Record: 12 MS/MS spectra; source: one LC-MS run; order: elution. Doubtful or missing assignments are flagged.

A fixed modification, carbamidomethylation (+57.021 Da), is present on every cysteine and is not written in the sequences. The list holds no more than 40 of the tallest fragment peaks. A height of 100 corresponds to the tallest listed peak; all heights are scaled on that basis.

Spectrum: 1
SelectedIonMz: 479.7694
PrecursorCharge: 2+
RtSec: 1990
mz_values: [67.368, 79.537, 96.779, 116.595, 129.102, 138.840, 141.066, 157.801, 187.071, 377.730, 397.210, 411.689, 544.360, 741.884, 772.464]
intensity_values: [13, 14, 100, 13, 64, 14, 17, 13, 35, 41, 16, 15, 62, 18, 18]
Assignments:
| m/z | ion |
|---|---|
| 544.360 | y4 |
| 772.464 | y6 |
| 187.071 | b2 |
| 377.730 | y6-H2O++ |
Ranking:
- ADEVLQKR (very likely)
Chemical formula: C40H71N13O14
Calculated monoisotopic mass: 957.5243 Da
Intensity explained: 34%
Taxon: Bacillus subtilis
Neutral mass: 957.524 Da
Order taken from the database: A1-D2, E3-V4, L5-R8

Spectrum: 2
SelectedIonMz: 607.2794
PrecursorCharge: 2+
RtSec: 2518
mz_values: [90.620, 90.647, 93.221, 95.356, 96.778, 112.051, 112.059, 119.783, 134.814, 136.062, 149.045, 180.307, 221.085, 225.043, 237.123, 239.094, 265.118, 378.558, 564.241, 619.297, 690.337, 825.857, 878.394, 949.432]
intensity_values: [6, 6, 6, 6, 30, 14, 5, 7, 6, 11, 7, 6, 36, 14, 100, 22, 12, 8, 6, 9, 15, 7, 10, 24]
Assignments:
| m/z | ion |
|---|---|
| 619.297 | y6 |
| 690.337 | y7 |
| 878.394 | y9 |
| 949.432 | y10 |
| 265.118 | b2 |
| 237.123 | a2 |
Ranking:
- TYAGMAATGQDK (very likely)
Chemical formula: C50H80N14O19S
Calculated monoisotopic mass: 1212.5445 Da
Intensity explained: 46%
Taxon: Bacillus subtilis
Neutral mass: 1212.544 Da
Order taken from the database: T1-Y2, G4-M5, A7-K12

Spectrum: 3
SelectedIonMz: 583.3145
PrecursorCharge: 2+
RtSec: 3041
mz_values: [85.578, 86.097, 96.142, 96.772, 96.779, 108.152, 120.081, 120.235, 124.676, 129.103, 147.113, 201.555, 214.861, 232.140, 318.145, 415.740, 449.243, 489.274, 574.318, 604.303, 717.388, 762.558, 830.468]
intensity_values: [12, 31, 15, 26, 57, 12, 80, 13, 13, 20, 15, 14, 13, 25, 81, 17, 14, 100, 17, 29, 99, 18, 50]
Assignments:
| m/z | ion |
|---|---|
| 232.140 | y2 |
| 489.274 | y4 |
| 604.303 | y5 |
| 717.388 | y6 |
| 830.468 | y7 |
| 415.740 | y7++ |
| 449.243 | b4 |
| 318.145 | b3-H2O |
| 86.097 | L/I immonium |
| 120.081 | F immonium |
Ranking:
- STFLIDKEGR (near certain)
Chemical formula: C51H84N14O17
Calculated monoisotopic mass: 1164.6139 Da
Intensity explained: 68%
Taxon: Bacillus subtilis
Neutral mass: 1164.614 Da
Order taken from the database: S1-F3, K7-E8, G9-R10

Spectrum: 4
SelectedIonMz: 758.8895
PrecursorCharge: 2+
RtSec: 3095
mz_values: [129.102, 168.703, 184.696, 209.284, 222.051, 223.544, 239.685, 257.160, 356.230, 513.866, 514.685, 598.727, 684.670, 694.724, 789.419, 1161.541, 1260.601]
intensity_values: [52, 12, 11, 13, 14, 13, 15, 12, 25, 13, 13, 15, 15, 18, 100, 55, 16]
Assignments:
| m/z | ion |
|---|---|
| 789.419 | y7 |
| 1161.541 | y10 |
| 1260.601 | y11 |
| 257.160 | b3 |
| 356.230 | b4 |
Ranking:
- AGKVENEPGFEAIR (toss-up)
Neutral mass: 1515.764 Da

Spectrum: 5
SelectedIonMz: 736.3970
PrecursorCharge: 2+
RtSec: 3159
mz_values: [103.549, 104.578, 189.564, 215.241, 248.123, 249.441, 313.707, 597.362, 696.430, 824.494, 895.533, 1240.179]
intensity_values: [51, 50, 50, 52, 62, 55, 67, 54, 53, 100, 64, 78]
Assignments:
| m/z | ion |
|---|---|
| 696.430 | b6 |
| 824.494 | b8 |
| 895.533 | b9 |
Ranking:
- IKNLLNGAASDAER (toss-up)
Neutral mass: 1470.779 Da

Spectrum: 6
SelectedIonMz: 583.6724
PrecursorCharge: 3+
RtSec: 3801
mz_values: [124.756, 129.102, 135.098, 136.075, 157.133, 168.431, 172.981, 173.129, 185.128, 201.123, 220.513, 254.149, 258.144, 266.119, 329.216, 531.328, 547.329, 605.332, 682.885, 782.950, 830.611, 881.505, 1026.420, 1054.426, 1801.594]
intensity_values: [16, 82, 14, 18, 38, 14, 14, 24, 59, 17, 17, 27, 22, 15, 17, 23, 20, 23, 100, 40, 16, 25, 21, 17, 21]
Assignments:
| m/z | ion |
|---|---|
| 531.328 | y6 |
| 881.505 | y9 |
| 547.329 | y11++ |
| 682.885 | y14++ |
| 782.950 | y16++ |
| 185.128 | b2 |
| 129.102 | y1-H2O |
| 254.149 | b3-H2O |
| 157.133 | a2 |
| 173.129 | internal-SL-CO |
| 201.123 | internal-SL |
| 258.144 | internal-SLG |
Ranking:
- LASLGVDLVNVHAAGGKK (very likely)
Chemical formula: C77H133N23O23
Calculated monoisotopic mass: 1747.9945 Da
Intensity explained: 68%
Taxon: Bacillus subtilis
Neutral mass: 1747.995 Da
Order taken from the database: L1-A2, S3-L4, G5-D7, L8-V9, N10-H12, A13-K18

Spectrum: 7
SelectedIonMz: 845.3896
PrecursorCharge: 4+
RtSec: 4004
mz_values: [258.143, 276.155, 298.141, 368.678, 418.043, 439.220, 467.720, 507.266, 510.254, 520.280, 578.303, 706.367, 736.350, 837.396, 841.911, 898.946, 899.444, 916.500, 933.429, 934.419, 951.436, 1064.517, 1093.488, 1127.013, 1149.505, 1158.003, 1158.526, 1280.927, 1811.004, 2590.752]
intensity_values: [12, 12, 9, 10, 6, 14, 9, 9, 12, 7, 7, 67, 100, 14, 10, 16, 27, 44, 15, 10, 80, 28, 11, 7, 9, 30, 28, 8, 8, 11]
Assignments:
| m/z | ion |
|---|---|
| 276.155 | y2 |
| 439.220 | y3 |
| 510.254 | y4 |
| 736.350 | y6 |
| 368.678 | y6++ |
| 837.396 | y7 |
| 951.436 | y8 |
| 1064.517 | y9 |
| 934.419 | y23+++ |
| 507.266 | b6 |
| 578.303 | b7 |
| 706.367 | b8 |
| 916.500 | b10 |
| 841.911 | b16++ |
| 898.946 | b17++ |
| 1093.488 | b20++ |
| 1158.003 | b21++ |
| 258.143 | y2-H2O |
| 933.429 | y8-H2O |
| 467.720 | y8-NH3++ |
| 1149.505 | b21-NH3++ |
| 298.141 | internal-PEA |
| 899.444 | b17++ iso1 |
Ranking:
- LGGAAHAQPIKLDYCSNCNDELNTPEAYEK (very likely)
Chemical formula: C143H220N40O51S2
Calculated monoisotopic mass: 3377.5293 Da
Intensity explained: 88%
Taxon: Bacillus subtilis
Neutral mass: 3377.529 Da
Order taken from the database: L1-H6, P9-I10, K11-S16, C18-D20, P25-E26, E29-K30

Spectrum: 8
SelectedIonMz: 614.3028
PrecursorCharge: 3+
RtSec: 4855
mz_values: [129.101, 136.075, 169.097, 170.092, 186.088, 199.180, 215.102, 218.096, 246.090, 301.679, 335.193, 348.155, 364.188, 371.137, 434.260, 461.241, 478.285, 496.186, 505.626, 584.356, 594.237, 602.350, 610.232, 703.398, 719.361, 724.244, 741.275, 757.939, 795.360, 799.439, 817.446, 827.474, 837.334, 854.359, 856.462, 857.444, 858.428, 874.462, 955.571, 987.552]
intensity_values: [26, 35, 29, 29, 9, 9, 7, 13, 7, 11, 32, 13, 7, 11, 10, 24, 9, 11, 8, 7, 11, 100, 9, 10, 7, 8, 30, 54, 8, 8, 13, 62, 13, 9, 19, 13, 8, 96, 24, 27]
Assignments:
| m/z | ion |
|---|---|
| 335.193 | y3 |
| 434.260 | y4 |
| 602.350 | y6 |
| 301.679 | y6++ |
| 703.398 | y7 |
| 817.446 | y8 |
| 874.462 | y9 |
| 987.552 | y10 |
| 246.090 | b2 |
| 594.237 | b5 |
| 741.275 | b6 |
| 854.359 | b7 |
| 129.101 | y1-H2O |
| 799.439 | y8-H2O |
| 856.462 | y9-H2O |
| 857.444 | y9-NH3 |
| 724.244 | b6-NH3 |
| 837.334 | b7-NH3 |
| 218.096 | a2 |
| 169.097 | internal-PA |
| 496.186 | internal-SNFM(+15.99) |
Ranking:
- NMSNFM(+15.99)IIGNTPAVSTK (very likely)
- NM(+15.99)SNFMIIGNTPAVSTK (long shot)
Chemical formula: C78H129N21O26S2
Calculated monoisotopic mass: 1839.8859 Da
Intensity explained: 59%
Taxon: Bacillus subtilis
Neutral mass: 1839.887 Da
Order taken from the database: N1-M2, S3-F5, P12-A13, S15-K17

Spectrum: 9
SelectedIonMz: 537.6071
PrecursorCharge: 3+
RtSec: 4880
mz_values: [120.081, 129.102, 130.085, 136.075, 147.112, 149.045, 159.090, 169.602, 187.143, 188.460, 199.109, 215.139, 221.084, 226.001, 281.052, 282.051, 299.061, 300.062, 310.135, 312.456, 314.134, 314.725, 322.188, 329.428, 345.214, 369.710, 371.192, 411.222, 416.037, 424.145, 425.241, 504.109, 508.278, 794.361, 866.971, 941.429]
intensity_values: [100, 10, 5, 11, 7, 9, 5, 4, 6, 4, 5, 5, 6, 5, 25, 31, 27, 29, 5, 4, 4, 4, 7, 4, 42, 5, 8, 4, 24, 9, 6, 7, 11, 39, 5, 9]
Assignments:
| m/z | ion |
|---|---|
| 147.112 | y1 |
| 345.214 | y3 |
| 508.278 | y4 |
| 794.361 | y7 |
| 941.429 | y8 |
| 371.192 | b3 |
| 129.102 | y1-H2O |
| 130.085 | y1-NH3 |
| 215.139 | a2 |
| 199.109 | internal-PT |
| 120.081 | F immonium |
| 136.075 | Y immonium |
Ranking:
- LEQLSVFGNDYPTK (very likely)
Chemical formula: C73H111N17O24
Calculated monoisotopic mass: 1609.7988 Da
Intensity explained: 51%
Taxon: Bacillus subtilis
Neutral mass: 1609.799 Da
Order taken from the database: L1-Q3, L4-V6, G8-D10, P12-T13

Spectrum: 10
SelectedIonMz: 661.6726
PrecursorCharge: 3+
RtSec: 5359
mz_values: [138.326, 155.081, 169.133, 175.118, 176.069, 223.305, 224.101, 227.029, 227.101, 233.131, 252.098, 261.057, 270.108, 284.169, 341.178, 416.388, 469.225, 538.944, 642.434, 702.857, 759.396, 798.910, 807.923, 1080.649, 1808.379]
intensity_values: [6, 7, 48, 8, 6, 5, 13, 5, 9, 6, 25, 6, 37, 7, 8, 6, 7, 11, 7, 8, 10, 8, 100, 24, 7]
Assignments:
| m/z | ion |
|---|---|
| 284.169 | y2 |
| 759.396 | y12++ |
| 807.923 | y13++ |
| 270.108 | b3 |
| 798.910 | y13-H2O++ |
| 252.098 | b3-H2O |
| 155.081 | internal-GP |
| 227.101 | internal-PE |
Ranking:
- DGPVPELEKELYETVHK (very likely)
Chemical formula: C89H139N21O30
Calculated monoisotopic mass: 1981.9997 Da
Intensity explained: 53%
Taxon: Bacillus subtilis
Neutral mass: 1981.996 Da
Order taken from the database: D1-P3, E6-V15, H16-K17

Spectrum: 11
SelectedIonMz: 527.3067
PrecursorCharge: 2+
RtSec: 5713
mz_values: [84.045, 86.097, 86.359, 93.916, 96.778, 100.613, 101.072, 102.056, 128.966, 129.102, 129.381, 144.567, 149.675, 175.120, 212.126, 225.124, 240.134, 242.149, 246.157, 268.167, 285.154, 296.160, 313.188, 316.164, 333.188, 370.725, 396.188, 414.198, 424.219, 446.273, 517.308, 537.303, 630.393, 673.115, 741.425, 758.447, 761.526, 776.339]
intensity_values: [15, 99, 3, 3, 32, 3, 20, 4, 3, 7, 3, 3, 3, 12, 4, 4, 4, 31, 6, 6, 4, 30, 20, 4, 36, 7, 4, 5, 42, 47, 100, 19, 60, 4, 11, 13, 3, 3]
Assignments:
| m/z | ion |
|---|---|
| 175.120 | y1 |
| 246.157 | y2 |
| 333.188 | y3 |
| 446.273 | y4 |
| 517.308 | y5 |
| 630.393 | y6 |
| 758.447 | y7 |
| 296.160 | b3 |
| 424.219 | b4 |
| 537.303 | b5 |
| 316.164 | y3-NH3 |
| 741.425 | y7-NH3 |
| 370.725 | y7-H2O++ |
| 84.045 | a1 |
| 268.167 | a3 |
| 242.149 | internal-LQ |
| 313.188 | internal-ALQ |
| 86.097 | L/I immonium |
| 101.072 | Q immonium |
Ranking:
- (-17.03)-QALQLALSAR (near certain)
Chemical formula: C46H80N14O14
Calculated monoisotopic mass: 1052.5978 Da
Intensity explained: 85%
Taxon: Bacillus subtilis
Neutral mass: 1052.599 Da
Order taken from the database: Q1-L3

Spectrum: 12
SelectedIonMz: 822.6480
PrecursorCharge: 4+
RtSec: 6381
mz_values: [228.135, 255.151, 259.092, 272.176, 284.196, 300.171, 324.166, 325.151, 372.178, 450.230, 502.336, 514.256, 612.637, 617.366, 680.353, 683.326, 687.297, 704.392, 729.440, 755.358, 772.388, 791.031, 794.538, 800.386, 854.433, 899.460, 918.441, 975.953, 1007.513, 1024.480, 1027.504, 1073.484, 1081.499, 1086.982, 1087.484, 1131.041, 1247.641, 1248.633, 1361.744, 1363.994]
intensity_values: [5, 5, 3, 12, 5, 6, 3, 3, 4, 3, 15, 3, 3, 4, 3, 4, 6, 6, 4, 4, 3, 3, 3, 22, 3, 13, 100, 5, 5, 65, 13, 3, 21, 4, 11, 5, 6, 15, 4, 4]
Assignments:
| m/z | ion |
|---|---|
| 502.336 | y4 |
| 617.366 | y5 |
| 704.392 | y6 |
| 918.441 | y15++ |
| 612.637 | y15+++ |
| 975.953 | y16++ |
| 1024.480 | y17++ |
| 683.326 | y17+++ |
| 1081.499 | y18++ |
| 1131.041 | y19++ |
| 300.171 | b2 |
| 687.297 | b5 |
| 800.386 | b6 |
| 899.460 | b7 |
| 1027.504 | b8 |
| 272.176 | a2 |
| 772.388 | a6 |
| 228.135 | internal-VQ |
| 259.092 | internal-EE |
| 372.178 | internal-LEE |
Ranking:
- WLEEELVQVNPDPESREEEQFSDLLTR (very likely)
Chemical formula: C143H219N37O52
Calculated monoisotopic mass: 3286.5630 Da
Intensity explained: 77%
Taxon: Bacillus subtilis
Neutral mass: 3286.563 Da
Order taken from the database: W1-L2, P13-F21, L24-R27

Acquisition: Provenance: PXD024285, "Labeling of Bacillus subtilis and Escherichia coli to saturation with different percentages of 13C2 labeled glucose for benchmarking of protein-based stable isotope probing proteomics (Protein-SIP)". Species in the dataset: Escherichia coli and Bacillus subtilis subsp. subtilis 6051-HGW. Experimental condition: strain: ATCC 6051; material: cells; medium: Bacillus minimal medium with glucose; treatment: glucose-2-13C labeling; dose: 0% 13C2 glucose (natural abundance). The protease used was trypsin. Acquisition details: instrument Q Exactive Plus, fragmentation HCD.